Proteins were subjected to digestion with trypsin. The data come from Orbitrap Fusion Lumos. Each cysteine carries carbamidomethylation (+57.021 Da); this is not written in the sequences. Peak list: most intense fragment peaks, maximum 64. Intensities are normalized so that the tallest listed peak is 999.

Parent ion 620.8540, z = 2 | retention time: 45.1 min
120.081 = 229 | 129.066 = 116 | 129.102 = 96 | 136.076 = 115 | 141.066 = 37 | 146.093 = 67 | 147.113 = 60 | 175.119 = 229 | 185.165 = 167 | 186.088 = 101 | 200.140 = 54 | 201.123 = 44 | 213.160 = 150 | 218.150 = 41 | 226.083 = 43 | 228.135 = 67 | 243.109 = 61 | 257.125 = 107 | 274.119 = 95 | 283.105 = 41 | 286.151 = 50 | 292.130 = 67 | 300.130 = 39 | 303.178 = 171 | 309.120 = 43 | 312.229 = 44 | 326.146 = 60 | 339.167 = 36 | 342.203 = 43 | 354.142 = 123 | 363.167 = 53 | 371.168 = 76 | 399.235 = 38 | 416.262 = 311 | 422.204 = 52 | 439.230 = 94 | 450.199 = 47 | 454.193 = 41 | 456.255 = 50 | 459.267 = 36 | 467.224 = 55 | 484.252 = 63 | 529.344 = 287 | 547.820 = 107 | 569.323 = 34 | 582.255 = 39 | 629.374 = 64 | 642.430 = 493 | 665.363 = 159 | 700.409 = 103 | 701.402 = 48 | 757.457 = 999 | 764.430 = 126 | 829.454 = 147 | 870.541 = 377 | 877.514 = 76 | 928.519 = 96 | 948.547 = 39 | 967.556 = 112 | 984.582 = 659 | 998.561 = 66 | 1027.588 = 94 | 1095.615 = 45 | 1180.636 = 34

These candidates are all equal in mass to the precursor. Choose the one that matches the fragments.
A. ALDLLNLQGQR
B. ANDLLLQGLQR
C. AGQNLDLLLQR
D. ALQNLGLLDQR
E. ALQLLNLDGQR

C fits best.

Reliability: 0.99
Annotation: y1 175.12, y2 303.18, y3 416.26, y4 529.34, y5 642.43, y6 757.46, y7 870.54, y8 984.58, b2 129.07, b3 257.13, b4 371.17, b5 484.25, y2-NH3 286.15, y3-NH3 399.24, y8-NH3 967.56, y9-NH3 1095.62, y9-H2O 2+ 547.82, b4-NH3 354.14, b5-NH3 467.22, b6-NH3 582.26, a5 456.26, internal GQ 186.09, internal NL-CO 200.14, internal NL 228.14, internal QN 243.11, internal GQN 300.13, internal LDL 342.20